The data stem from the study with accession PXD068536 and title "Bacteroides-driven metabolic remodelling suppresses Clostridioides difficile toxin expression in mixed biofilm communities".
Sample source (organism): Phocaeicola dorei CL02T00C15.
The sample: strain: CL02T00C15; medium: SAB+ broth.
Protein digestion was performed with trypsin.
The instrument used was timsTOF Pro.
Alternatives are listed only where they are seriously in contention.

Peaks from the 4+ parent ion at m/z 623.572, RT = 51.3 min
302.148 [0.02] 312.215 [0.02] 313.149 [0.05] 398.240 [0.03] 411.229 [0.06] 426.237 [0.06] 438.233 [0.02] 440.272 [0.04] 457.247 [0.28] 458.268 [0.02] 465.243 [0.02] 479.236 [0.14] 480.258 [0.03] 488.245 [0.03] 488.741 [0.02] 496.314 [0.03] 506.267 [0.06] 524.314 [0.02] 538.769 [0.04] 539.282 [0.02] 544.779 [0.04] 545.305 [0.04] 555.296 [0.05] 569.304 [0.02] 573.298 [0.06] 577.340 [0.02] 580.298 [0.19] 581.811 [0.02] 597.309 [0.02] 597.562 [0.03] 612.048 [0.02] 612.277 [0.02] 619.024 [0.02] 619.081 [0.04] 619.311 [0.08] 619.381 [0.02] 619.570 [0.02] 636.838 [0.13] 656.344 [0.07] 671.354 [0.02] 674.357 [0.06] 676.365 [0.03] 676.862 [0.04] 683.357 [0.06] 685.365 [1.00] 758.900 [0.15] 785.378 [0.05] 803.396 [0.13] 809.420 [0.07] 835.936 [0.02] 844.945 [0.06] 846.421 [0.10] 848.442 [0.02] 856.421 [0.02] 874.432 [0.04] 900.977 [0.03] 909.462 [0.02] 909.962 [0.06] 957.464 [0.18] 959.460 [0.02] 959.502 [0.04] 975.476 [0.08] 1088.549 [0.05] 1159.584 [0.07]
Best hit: SPAGIFTEATFPIAEIYNEHKR
Probability correct: 98%
Other contenders: nothing close
Modifications: none
Calculated monoisotopic mass: 2490.2543 Da
Explained intensity: 80%
Bond coverage: 15 of 21
Order not shown by the fragments: S1-G4, N18-E19, H20-R22
Peak assignments: 313.149 = b4; 398.240 = a5; 426.237 = b5; 440.272 = y3; 457.247 = y11³⁺; 480.258 = y7²⁺; 506.267 = y12³⁺; 544.779 = y8²⁺; 545.305 = a6; 555.296 = b6-H2O; 573.298 = b6; 580.298 = y9²⁺; 619.311 = p-NH3⁴⁺; 636.838 = y10²⁺; 656.344 = b7-H2O; 674.357 = b7; 676.365 = y11-H2O²⁺; 676.862 = y11-NH3²⁺; 683.357 = y5; 685.365 = y11²⁺; 758.900 = y12²⁺; 785.378 = b8-H2O; 803.396 = b8; 809.420 = y13²⁺; 835.936 = y14-H2O²⁺; 844.945 = y14²⁺; 846.421 = y6; 856.421 = b9-H2O; 874.432 = b9; 909.462 = y15²⁺; 957.464 = b10-H2O; 959.502 = y7; 975.476 = b10; 1088.549 = y8; 1159.584 = y9